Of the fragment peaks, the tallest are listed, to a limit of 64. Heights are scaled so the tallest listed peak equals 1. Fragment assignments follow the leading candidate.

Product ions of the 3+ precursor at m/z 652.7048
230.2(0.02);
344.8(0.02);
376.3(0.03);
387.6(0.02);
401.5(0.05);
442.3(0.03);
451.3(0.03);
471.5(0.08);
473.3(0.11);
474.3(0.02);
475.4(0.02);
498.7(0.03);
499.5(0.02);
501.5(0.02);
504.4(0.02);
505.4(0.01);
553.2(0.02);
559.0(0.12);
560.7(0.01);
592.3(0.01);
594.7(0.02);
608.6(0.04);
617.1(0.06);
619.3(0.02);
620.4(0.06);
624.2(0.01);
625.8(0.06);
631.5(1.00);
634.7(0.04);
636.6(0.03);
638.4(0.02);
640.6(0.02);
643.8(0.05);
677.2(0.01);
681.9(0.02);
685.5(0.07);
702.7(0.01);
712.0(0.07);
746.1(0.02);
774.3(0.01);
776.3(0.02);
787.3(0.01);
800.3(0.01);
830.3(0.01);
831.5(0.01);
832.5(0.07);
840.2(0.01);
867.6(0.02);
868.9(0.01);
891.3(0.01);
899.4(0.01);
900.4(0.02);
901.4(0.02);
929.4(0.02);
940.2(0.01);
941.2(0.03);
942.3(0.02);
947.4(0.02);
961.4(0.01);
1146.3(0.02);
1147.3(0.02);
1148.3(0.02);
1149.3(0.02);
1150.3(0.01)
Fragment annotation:
- 634.7: y11++
- 685.5: y12++
- 401.5: b3++
- 559.0: b6++
- 608.6: b7++
- 746.1: b9++
- 625.8: y11-H2O++
Candidates, best first: {"[+229.1629]-K[+229.1629]TIVTDVFQGSM[+15.9949]R": 0.99}
Elemental formula: C80[13C]8H148N20[15N]2O25S | Calculated monoisotopic mass: 1955.0916 Da | Precursor mass error: +0.5 ppm | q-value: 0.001 | Protein match: Ubiquitin carboxyl-terminal hydrolase 39 (USP39, Q53GS9) | Species: Homo sapiens | Observed mass: 1955.093 Da | Residues whose order the peaks leave open: V4-D6, F8-Q9, G10-R13

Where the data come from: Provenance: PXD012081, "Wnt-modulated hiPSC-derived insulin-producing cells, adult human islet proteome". Species sampled: Homo sapiens. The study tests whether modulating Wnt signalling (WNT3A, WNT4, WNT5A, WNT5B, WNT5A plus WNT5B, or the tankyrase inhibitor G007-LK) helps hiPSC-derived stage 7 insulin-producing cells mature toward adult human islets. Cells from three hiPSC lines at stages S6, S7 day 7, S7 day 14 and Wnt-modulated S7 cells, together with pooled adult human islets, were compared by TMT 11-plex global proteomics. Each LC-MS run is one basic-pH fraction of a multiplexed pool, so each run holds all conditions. The sample: run type: fraction series; material: hiPSC-derived pancreatic endocrine cells and adult pancreatic islets (mixed in TMT pool); extract: basic pH reversed-phase peptide fraction. Digestion protease: trypsin. Instrument: Orbitrap Fusion; fragmentation: CID. Fragments were measured at unit resolution, so match them within 0.5 m/z.